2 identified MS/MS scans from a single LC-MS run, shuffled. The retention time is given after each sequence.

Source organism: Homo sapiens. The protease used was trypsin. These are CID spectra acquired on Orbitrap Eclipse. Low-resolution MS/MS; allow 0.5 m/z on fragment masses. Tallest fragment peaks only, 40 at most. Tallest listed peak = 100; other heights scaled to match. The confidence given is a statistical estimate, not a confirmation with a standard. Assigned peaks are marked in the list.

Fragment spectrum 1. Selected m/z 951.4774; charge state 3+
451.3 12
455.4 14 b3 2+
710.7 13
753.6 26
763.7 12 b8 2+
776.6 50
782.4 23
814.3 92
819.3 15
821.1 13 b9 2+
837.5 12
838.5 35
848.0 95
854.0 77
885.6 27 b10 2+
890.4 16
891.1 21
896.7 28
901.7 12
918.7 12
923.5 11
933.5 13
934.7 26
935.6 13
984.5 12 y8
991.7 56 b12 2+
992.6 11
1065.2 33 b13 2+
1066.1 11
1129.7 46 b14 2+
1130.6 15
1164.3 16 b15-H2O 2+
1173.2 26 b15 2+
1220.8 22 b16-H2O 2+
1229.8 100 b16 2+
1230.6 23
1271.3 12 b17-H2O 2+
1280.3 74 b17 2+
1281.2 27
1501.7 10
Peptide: (tmtpro)-DGK(tmtpro)PFDEQDEVLM(ox)ESLTQF, 99%
RT (min): 88.0

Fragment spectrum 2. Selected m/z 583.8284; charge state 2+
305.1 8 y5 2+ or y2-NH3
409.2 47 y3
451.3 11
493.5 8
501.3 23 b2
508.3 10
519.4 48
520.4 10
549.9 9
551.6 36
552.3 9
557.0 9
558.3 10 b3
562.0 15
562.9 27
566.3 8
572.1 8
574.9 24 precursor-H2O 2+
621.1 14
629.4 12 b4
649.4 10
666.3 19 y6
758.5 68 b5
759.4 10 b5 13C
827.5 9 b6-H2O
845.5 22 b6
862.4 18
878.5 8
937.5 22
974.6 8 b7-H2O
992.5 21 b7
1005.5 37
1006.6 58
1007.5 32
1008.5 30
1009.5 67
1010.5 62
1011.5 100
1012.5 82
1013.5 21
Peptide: (tmtpro)-PVGAESFR, 99%
RT (min): 38.1